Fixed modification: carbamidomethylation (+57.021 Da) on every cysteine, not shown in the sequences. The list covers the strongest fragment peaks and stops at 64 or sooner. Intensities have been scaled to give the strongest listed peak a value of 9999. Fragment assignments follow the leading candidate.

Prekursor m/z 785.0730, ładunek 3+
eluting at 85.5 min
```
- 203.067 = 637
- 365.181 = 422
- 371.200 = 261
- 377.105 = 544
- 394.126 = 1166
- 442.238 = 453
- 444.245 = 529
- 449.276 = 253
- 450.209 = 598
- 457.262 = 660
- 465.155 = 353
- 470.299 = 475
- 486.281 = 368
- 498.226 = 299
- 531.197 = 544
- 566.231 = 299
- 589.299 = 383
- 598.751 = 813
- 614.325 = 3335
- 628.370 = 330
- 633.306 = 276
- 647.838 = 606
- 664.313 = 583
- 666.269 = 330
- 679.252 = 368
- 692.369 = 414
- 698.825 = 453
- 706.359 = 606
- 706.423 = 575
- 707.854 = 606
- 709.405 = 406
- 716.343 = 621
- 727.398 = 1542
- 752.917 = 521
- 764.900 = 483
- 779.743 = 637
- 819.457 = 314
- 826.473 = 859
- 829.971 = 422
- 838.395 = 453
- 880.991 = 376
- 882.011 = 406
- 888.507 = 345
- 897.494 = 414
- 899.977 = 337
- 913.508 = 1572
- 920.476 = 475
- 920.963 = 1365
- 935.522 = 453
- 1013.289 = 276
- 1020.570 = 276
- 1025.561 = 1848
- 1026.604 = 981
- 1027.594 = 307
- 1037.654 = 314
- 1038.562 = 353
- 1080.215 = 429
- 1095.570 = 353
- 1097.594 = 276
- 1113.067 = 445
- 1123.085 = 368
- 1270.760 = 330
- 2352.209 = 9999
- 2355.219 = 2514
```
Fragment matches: y3 +SHK 371.200, y4 +A 442.238, y6 +TA 614.325, y7 +L 727.398, y8 +V 826.473, y9 +S 913.508, y9²⁺ 457.262, y10 +L 1026.604, y15²⁺ 829.971, b3 +YDD 394.126, b4 +A 465.155, b16²⁺ 920.476, y7-H2O 709.405, y17-H2O²⁺ 935.522, b10-NH3²⁺ 598.751, prec 2352.209, int KDLL 470.299
Putative peptide: YDDAQTIYKDLLSVLTAASHK as its M+1 isotope
Assignment confidence: 40%
Other contenders: YDDAQ[Deamidated]TIYKDLLSVLTAASHK (prob. 35%); another sequence or form (prob. 25%)
Neutral mass: 2352.197 Da (M+1 peak)

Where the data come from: Source organism: Flavobacterium johnsoniae. Conditions of this sample: medium: CYE medium. Enzyme used for proteolysis: trypsin. Acquisition was done on timsTOF Pro.